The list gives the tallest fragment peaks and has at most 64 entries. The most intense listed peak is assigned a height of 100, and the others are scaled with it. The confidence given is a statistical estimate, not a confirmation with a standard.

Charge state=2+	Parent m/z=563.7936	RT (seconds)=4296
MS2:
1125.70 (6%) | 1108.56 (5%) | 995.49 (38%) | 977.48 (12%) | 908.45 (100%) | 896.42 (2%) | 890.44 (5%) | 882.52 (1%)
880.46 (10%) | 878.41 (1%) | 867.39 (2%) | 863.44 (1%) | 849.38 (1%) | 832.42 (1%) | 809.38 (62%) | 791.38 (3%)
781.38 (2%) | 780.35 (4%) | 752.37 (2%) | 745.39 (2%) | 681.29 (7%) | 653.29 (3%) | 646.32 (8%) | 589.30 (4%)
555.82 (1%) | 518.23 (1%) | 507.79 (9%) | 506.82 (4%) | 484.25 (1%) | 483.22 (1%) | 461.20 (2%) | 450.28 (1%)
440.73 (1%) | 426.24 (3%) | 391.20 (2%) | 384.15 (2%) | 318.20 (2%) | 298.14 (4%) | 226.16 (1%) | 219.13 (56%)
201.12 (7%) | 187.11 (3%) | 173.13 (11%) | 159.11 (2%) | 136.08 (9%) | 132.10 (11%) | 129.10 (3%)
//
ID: KPAEYGYVSL, probability 0.99
PTMs: none; Calculated monoisotopic mass: 1125.5706 Da; Precursor error: +1.8 ppm; Explained intensity: 84%; Bond coverage: 7 of 9; Source protein: CCAAT/enhancer-binding protein beta (CEBPB, P17676); Species: Homo sapiens; Observed mass: 1125.573 Da; Order taken from the database: K1-P2, A3-E4
Annotation: 132.10 [y1]; 136.08 [imm. Y]; 159.11 [internal-VS-CO]; 187.11 [internal-VS]; 201.12 [y2-H2O]; 219.13 [y2]; 226.16 [b2]; 298.14 [internal-PAE]; 318.20 [y3]; 384.15 [internal-YGY]; 426.24 [b4]; 461.20 [internal-PAEY]; 483.22 [internal-YGYV]; 518.23 [internal-PAEYG]; 589.30 [b5]; 646.32 [b6]; 681.29 [internal-PAEYGY]; 791.38 [b7-H2O]; 809.38 [b7]; 880.46 [a8]; 890.44 [b8-H2O]; 908.45 [b8]; 977.48 [b9-H2O]; 995.49 [b9]

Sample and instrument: Sample origin: Homo sapiens. Sample conditions: material: primary tumor tissue (colon); clinical group: colorectal adenocarcinoma; extract: HLA class I peptides (W6/32 immunoprecipitation). The peptides were analyzed without enzymatic digestion. Source instrument: Orbitrap Ascend.